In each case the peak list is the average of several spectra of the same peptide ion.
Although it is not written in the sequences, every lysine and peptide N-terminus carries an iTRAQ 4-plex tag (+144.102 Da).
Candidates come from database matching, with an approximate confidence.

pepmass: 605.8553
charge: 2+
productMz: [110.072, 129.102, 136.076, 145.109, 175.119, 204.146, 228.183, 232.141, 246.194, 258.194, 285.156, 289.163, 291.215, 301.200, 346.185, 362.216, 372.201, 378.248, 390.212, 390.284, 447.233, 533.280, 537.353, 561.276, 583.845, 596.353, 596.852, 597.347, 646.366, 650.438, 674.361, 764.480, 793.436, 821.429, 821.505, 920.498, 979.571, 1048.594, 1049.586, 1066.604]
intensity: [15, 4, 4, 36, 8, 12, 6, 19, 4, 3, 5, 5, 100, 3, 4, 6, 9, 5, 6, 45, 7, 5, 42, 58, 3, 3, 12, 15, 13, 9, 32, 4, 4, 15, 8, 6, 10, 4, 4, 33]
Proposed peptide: SGTGNIFVK
Confidence: 99%
Lower-ranked matches: none
Chemical formula: C49[13C]6H91N13[15N]2O15
Calculated monoisotopic mass: 1209.6961 Da
Explained intensity: 82%
Backbone bonds with an ion: 8 of 8
Peak labels:
145.109 → whole tag
204.146 → a1
232.141 → b1
285.156 → internal GNI
289.163 → b2
291.215 → y1
362.216 → a3
372.201 → b3-H2O
390.212 → b3
390.284 → y2
447.233 → b4
533.280 → a5
537.353 → y3
561.276 → b5
596.852 → prec-H2O++
597.347 → prec-NH3++
646.366 → a6
650.438 → y4
674.361 → b6
764.480 → y5
793.436 → a7
821.429 → b7
821.505 → y6
920.498 → b8
979.571 → y8

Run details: Species sampled: Plasmodium falciparum. Fragmentation was carried out by HCD.